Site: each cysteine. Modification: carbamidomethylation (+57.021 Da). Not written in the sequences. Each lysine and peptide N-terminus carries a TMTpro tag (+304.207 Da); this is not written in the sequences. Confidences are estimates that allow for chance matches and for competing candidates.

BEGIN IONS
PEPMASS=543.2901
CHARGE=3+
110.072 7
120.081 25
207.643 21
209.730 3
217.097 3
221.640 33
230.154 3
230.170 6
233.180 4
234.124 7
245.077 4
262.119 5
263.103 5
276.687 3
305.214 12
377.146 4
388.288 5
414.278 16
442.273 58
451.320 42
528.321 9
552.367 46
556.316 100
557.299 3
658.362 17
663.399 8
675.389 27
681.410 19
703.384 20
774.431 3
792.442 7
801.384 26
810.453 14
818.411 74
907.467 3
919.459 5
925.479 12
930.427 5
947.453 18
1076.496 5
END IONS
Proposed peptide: HNFDEETK
Certainty: 0.99
Error: -0.9 ppm; Matched intensity: 90%; Cleavages seen: 7 of 7; Protein's organism: Python bivittatus; Measured neutral mass: 1626.848 Da
Matched peaks: 451.320 [y(1)] | 552.367 [y(2)] | 276.687 [y(2)^2] | 681.410 [y(3)] | 810.453 [y(4)] | 925.479 [y(5)] | 442.273 [b(1)] | 221.640 [b(1)^2] | 556.316 [b(2)] | 703.384 [b(3)] | 818.411 [b(4)] | 947.453 [b(5)] | 1076.496 [b(6)] | 663.399 [y(3)-18] | 792.442 [y(4)-18] | 907.467 [y(5)-18] | 801.384 [b(4)-17] | 930.427 [b(5)-17] | 414.278 [a(1)] | 528.321 [a(2)] | 675.389 [a(3)] | 919.459 [a(5)] | 234.124 [internal NF-28] | 245.077 [internal DE] | 262.119 [internal NF] | 263.103 [internal FD] | 377.146 [internal NFD] | 110.072 [immonium H] | 120.081 [immonium F] | 305.214 [whole tag]

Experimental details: The biological source of the sample is Python bivittatus. Recorded for this sample: material: heart ventricle tissue; mixed: pooled feeding timepoints (TMT multiplex). Proteins were cut into peptides with trypsin. These spectra were measured on Q Exactive HF-X. The software merged each recognised isotope cluster into one peak at charge 1.